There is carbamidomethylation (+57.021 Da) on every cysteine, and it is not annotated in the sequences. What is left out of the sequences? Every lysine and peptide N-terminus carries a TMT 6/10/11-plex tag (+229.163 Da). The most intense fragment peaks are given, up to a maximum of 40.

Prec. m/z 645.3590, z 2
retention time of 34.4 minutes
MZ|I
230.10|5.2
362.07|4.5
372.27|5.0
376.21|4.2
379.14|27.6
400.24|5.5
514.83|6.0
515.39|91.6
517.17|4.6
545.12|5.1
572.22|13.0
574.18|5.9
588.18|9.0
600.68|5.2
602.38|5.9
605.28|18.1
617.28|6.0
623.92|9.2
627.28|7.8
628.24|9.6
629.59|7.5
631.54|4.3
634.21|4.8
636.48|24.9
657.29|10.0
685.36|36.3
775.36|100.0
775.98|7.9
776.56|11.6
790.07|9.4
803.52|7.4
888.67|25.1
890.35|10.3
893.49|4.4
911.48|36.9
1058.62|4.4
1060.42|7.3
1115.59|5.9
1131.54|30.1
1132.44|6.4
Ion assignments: 379.14 is y3 +FGR | 605.28 is y5 +PE | 775.36 is y7 +GI | 890.35 is y8 +D | 400.24 is b2 +GI | 515.39 is b3 +D | 572.22 is b4 +G | 685.36 is b5 +I | 911.48 is b7 +PE | 1058.62 is b8 +F | 1115.59 is b9 +G | 362.07 is y3-NH3 | 588.18 is y5-NH3 | 893.49 is b7-H2O | 372.27 is a2 | 657.29 is a5 | 636.48 is precursor-H2O^2+
Interpretation: GIDGIPEFGR
Confidence: confident, 99%
Formula: C55[13C]4H93N14[15N]O17; Calculated mass: 1288.6978 Da; Precursor mass error: +4.3 ppm; Cleavages seen: 7 of 9; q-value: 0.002; Organism: Escherichia coli; Order not fixed by the main ion series: G1-I2, P6-E7

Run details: organism=Escherichia coli. Recorded for this sample: strain: DH5-alpha; material: cell lysate digest; medium: LB broth. enzyme=trypsin. The instrument in this experiment was Orbitrap Fusion; ions were fragmented by CID. Expect fragment mass errors of up to 0.5 m/z.